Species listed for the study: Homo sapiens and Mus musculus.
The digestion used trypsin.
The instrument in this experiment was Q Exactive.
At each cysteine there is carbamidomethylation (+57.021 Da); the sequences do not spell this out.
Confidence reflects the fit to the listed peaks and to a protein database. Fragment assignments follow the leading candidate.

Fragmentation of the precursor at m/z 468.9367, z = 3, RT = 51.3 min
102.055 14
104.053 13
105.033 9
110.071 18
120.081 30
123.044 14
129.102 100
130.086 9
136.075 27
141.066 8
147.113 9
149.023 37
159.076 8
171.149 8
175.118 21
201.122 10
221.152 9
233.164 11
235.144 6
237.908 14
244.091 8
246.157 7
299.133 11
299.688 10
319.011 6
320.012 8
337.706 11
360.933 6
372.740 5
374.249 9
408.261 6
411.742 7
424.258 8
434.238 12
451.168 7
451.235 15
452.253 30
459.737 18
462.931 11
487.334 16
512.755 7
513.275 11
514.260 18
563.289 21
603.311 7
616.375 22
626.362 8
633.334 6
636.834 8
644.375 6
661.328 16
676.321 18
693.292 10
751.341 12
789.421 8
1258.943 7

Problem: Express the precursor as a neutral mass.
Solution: 1403.788 Da; that is (m/z − 1.00728) times 3.

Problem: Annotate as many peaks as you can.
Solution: y1 175.118, y2 246.157, y3 374.249, y4 487.334, y5 616.375, y6(2+) 372.740, b4 514.260, b5 661.328, b6 789.421, b7(2+) 459.737, y5-H2O(2+) 299.688, b2-NH3(2+) 120.081, a5 633.334, precursor-H2O(3+) 462.931, immonium E 102.055

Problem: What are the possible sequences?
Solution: VREEFKELKAR, 99%

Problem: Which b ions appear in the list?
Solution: b4, b5, b6 and b7.

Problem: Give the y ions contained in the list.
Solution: y1, y2, y3, y4, y5 and y6.

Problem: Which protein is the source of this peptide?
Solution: Prelamin-A/C (LMNA, P02545, Homo sapiens), residues 109 to 119; the same sequence is also encoded elsewhere (other genes: 1).